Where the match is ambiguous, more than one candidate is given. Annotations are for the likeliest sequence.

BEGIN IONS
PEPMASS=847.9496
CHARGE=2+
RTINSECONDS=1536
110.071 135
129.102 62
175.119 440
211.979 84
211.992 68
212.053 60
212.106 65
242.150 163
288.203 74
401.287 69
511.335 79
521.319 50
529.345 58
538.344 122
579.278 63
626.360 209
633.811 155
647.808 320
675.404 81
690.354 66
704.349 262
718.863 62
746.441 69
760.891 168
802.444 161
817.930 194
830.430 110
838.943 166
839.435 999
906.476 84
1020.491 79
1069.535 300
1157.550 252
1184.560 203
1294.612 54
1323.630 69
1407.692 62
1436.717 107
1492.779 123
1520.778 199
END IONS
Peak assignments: 175.119: y1 | 288.203: y2 | 401.287: y3 | 538.344: y4 | 675.404: y5 | 746.441: y6 | 906.476: y7 | 1069.535: y8 | 1184.560: y9 | 242.150: b2 | 511.335: b4 | 626.360: b5 | 1020.491: b8 | 1157.550: b9 | 579.278: b9^2 | 1294.612: b10 | 647.808: b10^2 | 1407.692: b11 | 704.349: b11^2 | 1520.778: b12 | 760.891: b12^2 | 521.319: y4-NH3 | 1323.630: y10-NH3 | 1436.717: y11-NH3 | 718.863: y11-NH3^2 | 1492.779: a12 | 838.943: parent-H2O^2 | 839.435: parent-NH3^2 | 110.071: Imm-H
ID: LQLRDYC[Carbamidomethyl]AHHLIR (very strong, 99%)
PTMs: carbamidomethylation on C7
Elemental formula: C74H119N25O19S
Monoisotopic mass: 1693.8835 Da
Share of listed intensity explained: 82%
Cleavages seen: 10 of 12
Protein match: NADH dehydrogenase [ubiquinone] 1 beta subcomplex subunit 7 (NDUFB7, P17568)
Protein's organism: Homo sapiens
Stretches of unproven order: L1-Q2, L3-R4

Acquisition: Sample species: Homo sapiens. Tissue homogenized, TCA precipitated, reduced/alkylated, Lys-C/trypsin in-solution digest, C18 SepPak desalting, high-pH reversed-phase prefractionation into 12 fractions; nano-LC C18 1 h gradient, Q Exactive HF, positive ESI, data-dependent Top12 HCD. Conditions of this sample: material: right atrium biopsy; clinical group: mitral valve regurgitation; fraction: 5. Enzyme: trypsin. The spectra were recorded with HCD fragmentation.